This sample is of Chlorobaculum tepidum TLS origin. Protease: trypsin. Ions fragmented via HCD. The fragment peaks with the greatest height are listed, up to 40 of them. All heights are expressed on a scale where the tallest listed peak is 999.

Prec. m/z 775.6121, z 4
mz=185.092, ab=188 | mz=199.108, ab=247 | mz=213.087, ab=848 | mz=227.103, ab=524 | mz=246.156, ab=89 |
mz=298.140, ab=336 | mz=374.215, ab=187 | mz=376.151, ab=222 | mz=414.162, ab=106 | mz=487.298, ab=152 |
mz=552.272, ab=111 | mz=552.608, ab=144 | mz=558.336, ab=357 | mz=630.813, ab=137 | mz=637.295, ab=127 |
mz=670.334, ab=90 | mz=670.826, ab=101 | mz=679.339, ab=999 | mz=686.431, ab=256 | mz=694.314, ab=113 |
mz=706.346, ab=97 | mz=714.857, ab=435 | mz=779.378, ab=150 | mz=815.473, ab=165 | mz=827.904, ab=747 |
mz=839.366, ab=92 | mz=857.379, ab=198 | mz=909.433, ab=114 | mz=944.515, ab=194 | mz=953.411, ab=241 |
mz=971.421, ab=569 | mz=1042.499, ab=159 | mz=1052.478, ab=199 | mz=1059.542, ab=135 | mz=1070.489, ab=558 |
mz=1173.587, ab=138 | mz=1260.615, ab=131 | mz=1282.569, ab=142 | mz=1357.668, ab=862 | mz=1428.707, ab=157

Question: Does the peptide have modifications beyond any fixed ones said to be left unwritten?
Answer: Nope.

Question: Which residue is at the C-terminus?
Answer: R, arginine.

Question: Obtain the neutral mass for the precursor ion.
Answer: Applying (m/z − 1.00728) × 4 yields 3098.419 Da.

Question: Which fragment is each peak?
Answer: 246.156 y2 +AR, 374.215 y3 +Q, 487.298 y4 +I, 558.336 y5 +A, 686.431 y6 +K, 815.473 y7 +E, 944.515 y8 +E, 1059.542 y9 +D, 1173.587 y10 +N, 1260.615 y11 +S, 630.813 y11(2+), 1357.668 y12 +P, 679.339 y12(2+), 1428.707 y13 +A, 714.857 y13(2+), 779.378 y14(2+) +E, 827.904 y15(2+) +P, 552.272 y15(3+), 909.433 y16(2+) +Y, 637.295 b5, 694.314 b6 +G, 857.379 b7 +Y, 971.421 b8 +N, 1070.489 b9 +V, 1282.569 b11 +PD, 670.334 y12-H2O(2+), 670.826 y12-NH3(2+), 706.346 y13-NH3(2+), 839.366 b7-H2O, 953.411 b8-H2O, 1052.478 b9-H2O, 1042.499 a9, 185.092 int. PS, 199.108 int. PE-CO, 213.087 int. PD, 227.103 int. PE, 298.140 int. PEA, 376.151 int. PDY, 414.162 int. PSND, 552.608 y15(3+) isotope

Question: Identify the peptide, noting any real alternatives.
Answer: ELQEHGYNVPDYPEAPSNDEEKAIQAR, confident

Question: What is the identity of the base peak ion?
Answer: m/z 679.339 is assigned as y12(2+), that is, the last 12 residues (PSNDEEKAIQAR), charge 2+.

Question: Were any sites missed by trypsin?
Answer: 1, after K22.